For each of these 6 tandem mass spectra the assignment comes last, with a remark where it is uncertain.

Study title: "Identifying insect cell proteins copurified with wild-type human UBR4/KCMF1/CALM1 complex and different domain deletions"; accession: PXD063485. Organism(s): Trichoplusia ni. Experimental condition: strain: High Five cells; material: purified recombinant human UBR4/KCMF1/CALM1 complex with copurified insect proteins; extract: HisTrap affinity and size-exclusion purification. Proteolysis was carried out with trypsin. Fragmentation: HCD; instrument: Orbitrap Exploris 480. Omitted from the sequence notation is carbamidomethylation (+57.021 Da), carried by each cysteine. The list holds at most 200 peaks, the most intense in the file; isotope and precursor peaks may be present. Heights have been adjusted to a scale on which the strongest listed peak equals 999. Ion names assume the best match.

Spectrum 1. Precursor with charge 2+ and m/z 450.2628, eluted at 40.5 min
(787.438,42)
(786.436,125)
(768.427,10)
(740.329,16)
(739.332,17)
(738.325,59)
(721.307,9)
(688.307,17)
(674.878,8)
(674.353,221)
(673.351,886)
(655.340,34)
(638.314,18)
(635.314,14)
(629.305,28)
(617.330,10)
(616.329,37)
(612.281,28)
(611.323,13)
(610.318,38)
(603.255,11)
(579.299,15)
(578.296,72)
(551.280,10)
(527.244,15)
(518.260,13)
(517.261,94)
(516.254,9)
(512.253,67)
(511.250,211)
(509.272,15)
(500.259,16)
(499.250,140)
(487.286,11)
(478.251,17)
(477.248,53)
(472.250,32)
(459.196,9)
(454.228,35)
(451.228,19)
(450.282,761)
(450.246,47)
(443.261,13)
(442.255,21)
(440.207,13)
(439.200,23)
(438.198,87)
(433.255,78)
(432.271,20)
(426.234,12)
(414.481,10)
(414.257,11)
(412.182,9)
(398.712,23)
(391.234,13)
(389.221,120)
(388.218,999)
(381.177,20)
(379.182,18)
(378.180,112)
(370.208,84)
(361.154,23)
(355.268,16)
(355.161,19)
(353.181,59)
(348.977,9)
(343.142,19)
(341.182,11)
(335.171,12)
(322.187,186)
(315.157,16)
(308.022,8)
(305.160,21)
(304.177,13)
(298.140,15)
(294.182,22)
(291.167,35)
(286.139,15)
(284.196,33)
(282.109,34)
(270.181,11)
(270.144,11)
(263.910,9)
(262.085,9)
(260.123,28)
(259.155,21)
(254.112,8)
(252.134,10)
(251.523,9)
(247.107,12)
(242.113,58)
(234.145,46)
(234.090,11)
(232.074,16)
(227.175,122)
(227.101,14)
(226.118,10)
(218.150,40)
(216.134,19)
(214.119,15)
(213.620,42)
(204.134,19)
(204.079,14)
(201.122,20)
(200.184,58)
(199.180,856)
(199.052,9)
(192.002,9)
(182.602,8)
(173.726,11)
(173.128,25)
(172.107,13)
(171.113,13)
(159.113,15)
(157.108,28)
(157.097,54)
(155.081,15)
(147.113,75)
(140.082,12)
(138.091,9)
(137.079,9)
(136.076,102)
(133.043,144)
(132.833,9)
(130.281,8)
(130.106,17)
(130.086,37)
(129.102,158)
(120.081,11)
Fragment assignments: 147.113 y1 +K, 234.145 y2 +S, 291.167 y3 +G, 388.218 y4 +P, 517.261 y5 +E, 616.329 y6 +V, 673.351 y7 +G, 786.436 y8 +I, 227.175 b2 +LI, 284.196 b3 +G, 129.102 y1-H2O, 130.086 y1-NH3, 216.134 y2-H2O, 370.208 y4-H2O, 499.250 y5-H2O, 655.340 y7-H2O, 768.427 y8-H2O, 199.180 a2, 155.081 internal PG, 157.097 internal GV, 171.113 internal IG, 227.101 internal EP, 242.113 internal PGS, 270.181 internal IGV, 286.139 internal GVE, 130.106 y1-H2O isotope, 200.184 a2 isotope, 389.221 y4 isotope, 500.259 y5-H2O isotope, 518.260 y5 isotope, 617.330 y6 isotope, 674.353 y7 isotope, 787.438 y8 isotope
Sequences that fit:
  LIGVEPGSK: very strong, 99%
Protein's organism: Trichoplusia ni

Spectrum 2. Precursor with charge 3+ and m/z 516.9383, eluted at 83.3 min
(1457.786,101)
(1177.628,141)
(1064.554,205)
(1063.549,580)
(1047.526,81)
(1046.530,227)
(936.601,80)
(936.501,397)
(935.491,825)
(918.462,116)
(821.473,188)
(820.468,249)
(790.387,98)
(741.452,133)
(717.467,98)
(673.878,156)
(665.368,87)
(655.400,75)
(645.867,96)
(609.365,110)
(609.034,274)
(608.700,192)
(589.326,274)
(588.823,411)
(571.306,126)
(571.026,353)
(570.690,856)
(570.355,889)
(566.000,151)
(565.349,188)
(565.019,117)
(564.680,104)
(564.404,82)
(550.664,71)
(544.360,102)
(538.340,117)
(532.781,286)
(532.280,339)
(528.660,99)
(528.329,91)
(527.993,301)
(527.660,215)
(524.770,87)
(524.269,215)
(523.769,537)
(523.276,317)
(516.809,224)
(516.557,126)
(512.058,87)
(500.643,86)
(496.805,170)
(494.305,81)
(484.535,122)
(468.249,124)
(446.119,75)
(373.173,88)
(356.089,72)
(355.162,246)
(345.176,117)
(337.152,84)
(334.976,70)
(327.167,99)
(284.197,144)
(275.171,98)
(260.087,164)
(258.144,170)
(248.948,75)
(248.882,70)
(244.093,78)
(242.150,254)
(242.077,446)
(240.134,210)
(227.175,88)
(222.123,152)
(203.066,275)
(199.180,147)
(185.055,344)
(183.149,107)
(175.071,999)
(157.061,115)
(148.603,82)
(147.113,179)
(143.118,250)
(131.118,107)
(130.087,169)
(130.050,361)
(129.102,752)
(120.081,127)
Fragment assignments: 147.113 y1 +K, 275.171 y2 +Q, 544.360 y4 +RI, 820.468 y6 +FE, 935.491 y7 +D, 468.249 y7^2, 1063.549 y8 +Q, 532.280 y8^2, 588.823 y9^2 +I, 673.878 y11^2 +GL, 203.066 b2 +DS, 260.087 b3 +G, 373.173 b4 +L, 129.102 y1-H2O, 130.087 y1-NH3, 258.144 y2-NH3, 918.462 y7-NH3, 1046.530 y8-NH3, 523.276 y8-H2O^2, 523.769 y8-NH3^2, 665.368 y11-NH3^2, 185.055 b2-H2O, 242.077 b3-H2O, 355.162 b4-H2O, 175.071 a2, 345.176 a4, 199.180 internal LI-CO, 227.175 internal LI, 242.150 internal IQ, 244.093 internal QD, 284.197 internal GLI, 120.081 immonium F, 524.269 y8-NH3^2 isotope, 524.770 y8-NH3^2 2nd isotope, 532.781 y8^2 isotope, 589.326 y9^2 isotope, 821.473 y6 isotope, 936.501 y7 isotope, 1047.526 y8-NH3 isotope, 1064.554 y8 isotope
Sequences that fit:
  DSGLIQDFERIQK: very strong, 99%
Protein's organism: Trichoplusia ni

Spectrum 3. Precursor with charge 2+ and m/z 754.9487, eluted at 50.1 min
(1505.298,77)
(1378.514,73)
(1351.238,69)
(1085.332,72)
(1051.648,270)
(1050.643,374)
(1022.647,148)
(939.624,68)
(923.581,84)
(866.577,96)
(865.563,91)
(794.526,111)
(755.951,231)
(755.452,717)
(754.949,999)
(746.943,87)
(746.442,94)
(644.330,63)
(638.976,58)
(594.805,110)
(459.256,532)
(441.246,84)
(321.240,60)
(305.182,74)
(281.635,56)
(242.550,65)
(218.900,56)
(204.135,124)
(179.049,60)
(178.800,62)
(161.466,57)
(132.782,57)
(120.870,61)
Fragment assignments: 204.135 y2 +GK, 305.182 y3 +T, 459.256 y5 +PG, 794.526 b8, 865.563 b9 +A, 1050.643 b11 +GQ, 441.246 y5-H2O, 1022.647 a11, 746.442 precursor-NH3^2, 754.949 precursor^2, 746.943 precursor-NH3^2 isotope, 755.452 precursor^2 isotope, 755.951 precursor^2 2nd isotope, 1051.648 b11 isotope
Sequences that fit:
  IAGRAVLLAGQPGTGK: moderate, 80%
  IAGRAVLIAGQPGTGK: very weak, 10%
The sequence fits with Ile and with Leu.

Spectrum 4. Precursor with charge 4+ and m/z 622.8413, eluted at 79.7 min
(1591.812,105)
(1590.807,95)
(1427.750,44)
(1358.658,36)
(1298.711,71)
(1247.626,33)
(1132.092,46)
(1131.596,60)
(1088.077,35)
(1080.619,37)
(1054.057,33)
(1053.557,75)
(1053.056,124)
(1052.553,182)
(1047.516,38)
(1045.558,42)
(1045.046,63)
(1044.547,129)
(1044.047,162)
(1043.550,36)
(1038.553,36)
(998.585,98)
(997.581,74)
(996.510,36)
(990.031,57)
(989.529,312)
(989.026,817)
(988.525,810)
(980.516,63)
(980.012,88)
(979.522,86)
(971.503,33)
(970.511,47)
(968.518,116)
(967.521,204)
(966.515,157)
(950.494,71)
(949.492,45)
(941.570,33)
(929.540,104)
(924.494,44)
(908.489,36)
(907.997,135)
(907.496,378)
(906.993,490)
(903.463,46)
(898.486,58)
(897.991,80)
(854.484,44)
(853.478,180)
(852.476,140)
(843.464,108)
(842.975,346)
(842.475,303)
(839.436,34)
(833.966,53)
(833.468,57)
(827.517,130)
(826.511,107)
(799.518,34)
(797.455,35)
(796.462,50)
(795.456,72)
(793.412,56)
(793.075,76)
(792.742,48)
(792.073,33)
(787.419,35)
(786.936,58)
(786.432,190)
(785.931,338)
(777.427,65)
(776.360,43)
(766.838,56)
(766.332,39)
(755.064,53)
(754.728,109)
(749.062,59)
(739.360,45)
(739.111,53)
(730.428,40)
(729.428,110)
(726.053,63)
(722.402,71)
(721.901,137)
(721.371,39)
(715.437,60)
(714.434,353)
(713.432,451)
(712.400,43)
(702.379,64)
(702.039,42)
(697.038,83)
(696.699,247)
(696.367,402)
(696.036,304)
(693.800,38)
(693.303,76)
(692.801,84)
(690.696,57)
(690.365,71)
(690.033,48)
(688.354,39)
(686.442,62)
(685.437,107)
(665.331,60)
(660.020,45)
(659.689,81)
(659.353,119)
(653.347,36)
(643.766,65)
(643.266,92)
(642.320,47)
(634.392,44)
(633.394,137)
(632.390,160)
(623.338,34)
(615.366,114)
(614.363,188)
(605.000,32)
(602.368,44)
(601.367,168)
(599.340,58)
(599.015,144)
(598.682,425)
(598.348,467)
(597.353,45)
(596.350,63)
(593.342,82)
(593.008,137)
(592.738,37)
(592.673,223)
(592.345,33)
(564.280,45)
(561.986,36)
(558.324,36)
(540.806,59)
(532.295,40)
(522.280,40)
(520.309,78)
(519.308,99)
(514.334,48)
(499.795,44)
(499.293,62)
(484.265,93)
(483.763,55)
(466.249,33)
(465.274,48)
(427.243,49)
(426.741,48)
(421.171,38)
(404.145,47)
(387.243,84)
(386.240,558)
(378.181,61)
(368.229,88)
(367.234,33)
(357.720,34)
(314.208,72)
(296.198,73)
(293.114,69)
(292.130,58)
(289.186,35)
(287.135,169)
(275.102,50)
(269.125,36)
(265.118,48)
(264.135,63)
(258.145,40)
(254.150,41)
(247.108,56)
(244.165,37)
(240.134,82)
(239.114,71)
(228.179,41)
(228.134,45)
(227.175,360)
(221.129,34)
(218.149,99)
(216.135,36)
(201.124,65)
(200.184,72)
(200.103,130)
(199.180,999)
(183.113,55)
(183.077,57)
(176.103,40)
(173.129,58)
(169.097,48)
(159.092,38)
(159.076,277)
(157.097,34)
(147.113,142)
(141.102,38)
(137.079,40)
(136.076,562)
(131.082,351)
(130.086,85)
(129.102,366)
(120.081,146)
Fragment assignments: 147.113 y1 +K, 218.149 y2 +A, 289.186 y3 +A, 386.240 y4 +P, 514.334 y5 +K, 601.367 y6 +S, 729.428 y7 +Q, 929.540 y9 +SL, 465.274 y9^2, 721.901 y13^2, 785.931 y14^2 +Q, 842.475 y15^2 +L, 561.986 y15^3, 906.993 y16^2 +E, 605.000 y16^3, 988.525 y17^2 +Y, 659.353 y17^3, 1052.553 y18^2 +Q, 702.039 y18^3, 1088.077 y19^2 +A, 1131.596 y20^2 +S, 754.728 y20^3, 227.175 b2 +LL, 314.208 b3 +S, 129.102 y1-H2O, 130.086 y1-NH3, 368.229 y4-H2O, 712.400 y7-NH3, 833.468 y15-H2O^2, 897.991 y16-H2O^2, 979.522 y17-H2O^2, 1044.047 y18-NH3^2, 296.198 b3-H2O, 367.234 b4-H2O, 1427.750 b12-NH3, 1043.550 b18-NH3^2, 199.180 a2, 131.082 internal SA-CO, 141.102 internal PA-CO, 159.076 internal SA, 169.097 internal PA, 173.129 internal LS-CO, 183.113 internal LS-H2O, 200.103 internal AQ, 201.124 internal LS, 216.135 internal SK, 240.134 internal PAA, 264.135 internal QY-CO, 265.118 internal YE-CO, 269.125 internal SAQ-H2O, 275.102 internal YE-H2O, 287.135 internal SAQ, 292.130 internal QY, 293.114 internal YE, 421.171 internal QYE, 136.076 immonium Y, 137.079 immonium Y isotope, 200.184 a2 isotope, 228.179 b2 isotope, 387.243 y4 isotope, 602.368 y6 isotope, 659.689 y17^3 isotope, 660.020 y17^3 2nd isotope, 702.379 y18^3 isotope, 722.402 y13^2 isotope, 730.428 y7 isotope, 755.064 y20^3 isotope, 786.432 y14^2 isotope, 786.936 y14^2 2nd isotope, 833.966 y15-H2O^2 isotope, 842.975 y15^2 isotope, 898.486 y16-H2O^2 isotope, 907.496 y16^2 isotope, 907.997 y16^2 2nd isotope, 989.026 y17^2 isotope, 989.529 y17^2 2nd isotope, 990.031 y17^2 3rd isotope, 1044.547 y18-NH3^2 isotope, 1045.046 y18-NH3^2 2nd isotope, 1053.056 y18^2 isotope, 1053.557 y18^2 2nd isotope, 1054.057 y18^2 3rd isotope, 1132.092 y20^2 isotope
Sequences that fit:
  LLSAQYELQERIDSLQSKPAAK: very strong, 99%
Protein's organism: Trichoplusia ni

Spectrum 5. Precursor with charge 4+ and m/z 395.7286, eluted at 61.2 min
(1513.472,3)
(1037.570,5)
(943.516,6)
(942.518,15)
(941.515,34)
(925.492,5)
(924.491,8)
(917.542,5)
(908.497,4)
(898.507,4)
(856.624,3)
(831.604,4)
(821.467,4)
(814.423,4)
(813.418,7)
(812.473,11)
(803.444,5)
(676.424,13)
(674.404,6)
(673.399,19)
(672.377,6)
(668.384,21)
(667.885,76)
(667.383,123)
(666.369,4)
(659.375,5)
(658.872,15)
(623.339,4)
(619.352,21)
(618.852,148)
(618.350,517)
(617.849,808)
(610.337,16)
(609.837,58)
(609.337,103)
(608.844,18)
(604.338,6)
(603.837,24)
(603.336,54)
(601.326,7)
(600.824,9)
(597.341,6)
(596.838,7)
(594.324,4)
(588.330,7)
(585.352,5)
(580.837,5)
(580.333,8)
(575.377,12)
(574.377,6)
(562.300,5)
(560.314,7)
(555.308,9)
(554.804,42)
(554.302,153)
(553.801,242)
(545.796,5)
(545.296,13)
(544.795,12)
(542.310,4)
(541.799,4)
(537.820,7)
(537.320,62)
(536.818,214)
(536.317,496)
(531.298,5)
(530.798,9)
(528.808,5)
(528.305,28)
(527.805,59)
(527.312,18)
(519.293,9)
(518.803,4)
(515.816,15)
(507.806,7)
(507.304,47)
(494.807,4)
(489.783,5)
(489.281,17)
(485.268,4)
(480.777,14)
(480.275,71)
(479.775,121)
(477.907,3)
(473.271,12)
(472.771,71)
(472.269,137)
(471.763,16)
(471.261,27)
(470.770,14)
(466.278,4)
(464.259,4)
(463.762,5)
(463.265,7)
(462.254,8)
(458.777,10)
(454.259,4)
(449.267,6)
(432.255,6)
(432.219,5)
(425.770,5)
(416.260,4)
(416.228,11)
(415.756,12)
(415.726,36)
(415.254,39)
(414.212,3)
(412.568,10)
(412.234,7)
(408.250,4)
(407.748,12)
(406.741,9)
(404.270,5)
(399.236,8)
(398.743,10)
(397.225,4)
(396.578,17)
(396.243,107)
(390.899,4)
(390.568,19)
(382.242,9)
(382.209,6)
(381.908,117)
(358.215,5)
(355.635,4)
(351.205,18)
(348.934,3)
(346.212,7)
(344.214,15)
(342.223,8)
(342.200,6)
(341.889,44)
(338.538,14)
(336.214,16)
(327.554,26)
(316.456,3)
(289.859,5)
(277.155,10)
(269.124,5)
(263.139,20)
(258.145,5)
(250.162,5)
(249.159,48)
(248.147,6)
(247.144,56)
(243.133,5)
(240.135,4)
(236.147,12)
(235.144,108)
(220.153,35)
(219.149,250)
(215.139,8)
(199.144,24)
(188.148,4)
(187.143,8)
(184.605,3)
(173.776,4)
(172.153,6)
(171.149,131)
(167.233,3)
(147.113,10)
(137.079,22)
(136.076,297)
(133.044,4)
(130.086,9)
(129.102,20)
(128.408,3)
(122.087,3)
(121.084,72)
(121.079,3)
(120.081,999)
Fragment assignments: 147.113 y1 +K, 432.255 y3 +RE, 560.314 y4 +Q, 673.399 y5 +I, 415.254 y6^2 +R, 479.775 y7^2 +E, 536.317 y8^2 +I, 617.849 y9^2 +Y, 412.234 y9^3, 667.383 y10^2 +V, 247.144 b2 +FV, 346.212 b3 +V, 454.259 b7^2, 129.102 y1-H2O, 130.086 y1-NH3, 258.145 y2-H2O, 542.310 y4-H2O, 812.473 y6-NH3, 406.741 y6-NH3^2, 941.515 y7-NH3, 470.770 y7-H2O^2, 471.261 y7-NH3^2, 527.312 y8-H2O^2, 527.805 y8-NH3^2, 608.844 y9-H2O^2, 609.337 y9-NH3^2, 658.872 y10-NH3^2, 219.149 a2, 171.149 internal VV-CO, 199.144 internal VV, 215.139 internal IE-CO, 235.144 internal VY-CO, 243.133 internal IE, 249.159 internal YI-CO, 263.139 internal VY, 277.155 internal YI, 399.236 internal IER, 414.212 internal QRE, 562.300 internal YIER, 120.081 immonium F, 136.076 immonium Y, 121.084 immonium F isotope, 122.087 immonium F 2nd isotope, 137.079 immonium Y isotope, 172.153 internal VV-CO isotope, 220.153 a2 isotope, 236.147 internal VY-CO isotope, 248.147 b2 isotope, 250.162 internal YI-CO isotope, 412.568 y9^3 isotope, 415.756 y6^2 isotope, 416.260 y6^2 2nd isotope, 471.763 y7-NH3^2 isotope, 480.275 y7^2 isotope, 480.777 y7^2 2nd isotope, 528.305 y8-NH3^2 isotope, 528.808 y8-NH3^2 2nd isotope, 536.818 y8^2 isotope, 537.320 y8^2 2nd isotope, 537.820 y8^2 3rd isotope, 609.837 y9-NH3^2 isotope, 610.337 y9-NH3^2 2nd isotope, 618.350 y9^2 isotope, 618.852 y9^2 2nd isotope, 619.352 y9^2 3rd isotope, 659.375 y10-NH3^2 isotope, 667.885 y10^2 isotope, 668.384 y10^2 2nd isotope, 674.404 y5 isotope, 942.518 y7-NH3 isotope, 943.516 y7-NH3 2nd isotope
Sequences that fit:
  FVVYIERIQREK: very strong, 99%
Protein's organism: Trichoplusia ni

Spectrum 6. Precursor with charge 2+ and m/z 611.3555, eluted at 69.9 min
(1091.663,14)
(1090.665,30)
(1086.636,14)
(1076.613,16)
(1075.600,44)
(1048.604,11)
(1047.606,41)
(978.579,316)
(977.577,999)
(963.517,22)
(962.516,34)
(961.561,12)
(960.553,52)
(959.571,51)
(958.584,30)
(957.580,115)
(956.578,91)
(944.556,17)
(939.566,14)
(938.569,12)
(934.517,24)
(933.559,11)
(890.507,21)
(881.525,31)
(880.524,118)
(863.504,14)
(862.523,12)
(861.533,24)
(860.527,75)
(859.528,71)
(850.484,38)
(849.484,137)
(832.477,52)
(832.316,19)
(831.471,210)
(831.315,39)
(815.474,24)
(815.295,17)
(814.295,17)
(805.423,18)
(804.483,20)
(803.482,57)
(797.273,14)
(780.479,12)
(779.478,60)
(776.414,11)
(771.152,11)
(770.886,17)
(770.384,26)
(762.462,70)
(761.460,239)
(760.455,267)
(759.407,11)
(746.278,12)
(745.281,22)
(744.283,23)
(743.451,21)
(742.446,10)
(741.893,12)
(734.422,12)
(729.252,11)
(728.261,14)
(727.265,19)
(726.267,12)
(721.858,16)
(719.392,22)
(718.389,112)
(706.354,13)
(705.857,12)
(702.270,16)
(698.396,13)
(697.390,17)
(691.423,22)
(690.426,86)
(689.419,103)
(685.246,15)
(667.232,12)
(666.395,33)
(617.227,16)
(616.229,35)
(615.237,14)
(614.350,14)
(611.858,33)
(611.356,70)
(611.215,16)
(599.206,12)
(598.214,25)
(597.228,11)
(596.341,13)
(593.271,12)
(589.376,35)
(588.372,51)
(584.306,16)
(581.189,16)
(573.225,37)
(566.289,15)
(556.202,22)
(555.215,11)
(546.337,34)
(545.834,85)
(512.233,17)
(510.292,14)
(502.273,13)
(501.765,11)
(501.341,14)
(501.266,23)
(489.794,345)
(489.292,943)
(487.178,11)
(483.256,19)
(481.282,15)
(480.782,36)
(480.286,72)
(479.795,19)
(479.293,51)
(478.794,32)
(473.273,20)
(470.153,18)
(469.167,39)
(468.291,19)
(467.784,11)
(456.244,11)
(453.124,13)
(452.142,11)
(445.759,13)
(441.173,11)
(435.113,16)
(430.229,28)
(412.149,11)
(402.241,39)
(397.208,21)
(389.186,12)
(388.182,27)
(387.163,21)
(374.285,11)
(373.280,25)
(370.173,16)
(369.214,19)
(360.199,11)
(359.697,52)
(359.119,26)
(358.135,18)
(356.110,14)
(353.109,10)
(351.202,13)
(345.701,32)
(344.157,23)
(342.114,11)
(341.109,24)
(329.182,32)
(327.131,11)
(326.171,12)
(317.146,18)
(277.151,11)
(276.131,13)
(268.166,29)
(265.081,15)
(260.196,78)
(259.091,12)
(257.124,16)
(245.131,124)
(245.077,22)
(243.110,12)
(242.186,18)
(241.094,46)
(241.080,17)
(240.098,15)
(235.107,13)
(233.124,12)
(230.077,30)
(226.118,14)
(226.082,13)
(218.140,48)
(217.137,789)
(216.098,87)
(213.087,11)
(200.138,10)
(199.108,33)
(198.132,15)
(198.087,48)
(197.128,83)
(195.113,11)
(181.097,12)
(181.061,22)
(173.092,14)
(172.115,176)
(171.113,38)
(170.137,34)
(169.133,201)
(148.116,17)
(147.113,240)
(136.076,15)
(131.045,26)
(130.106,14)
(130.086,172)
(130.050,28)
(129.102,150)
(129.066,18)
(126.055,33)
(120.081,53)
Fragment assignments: 147.113 y1 +K, 260.196 y2 +L, 510.292 y4 +SY, 666.395 y5 +R, 779.478 y6 +I, 880.524 y7 +T, 977.577 y8 +P, 489.292 y8^2, 1090.665 y9 +L, 545.834 y9^2, 245.131 b2 +ML, 962.516 b8, 1075.600 b9 +L, 129.102 y1-H2O, 130.086 y1-NH3, 242.186 y2-H2O, 863.504 y7-NH3, 959.571 y8-H2O, 960.553 y8-NH3, 480.286 y8-H2O^2, 217.137 a2, 934.517 a8, 1047.606 a9, 611.356 precursor^2, 171.113 internal PT-CO, 181.097 internal PT-H2O, 199.108 internal PT, 468.291 internal PTIR, 718.389 internal PTIRSY, 136.076 immonium Y, 130.106 y1-H2O isotope, 148.116 y1 isotope, 218.140 a2 isotope, 489.794 y8^2 isotope, 546.337 y9^2 isotope, 611.858 precursor^2 isotope, 719.392 internal PTIRSY isotope, 780.479 y6 isotope, 881.525 y7 isotope, 961.561 y8-NH3 isotope, 963.517 b8 isotope, 978.579 y8 isotope, 1048.604 a9 isotope, 1076.613 b9 isotope, 1091.663 y9 isotope
Sequences that fit:
  MLPTIRSYLK: very strong, 99%
Protein's organism: Trichoplusia ni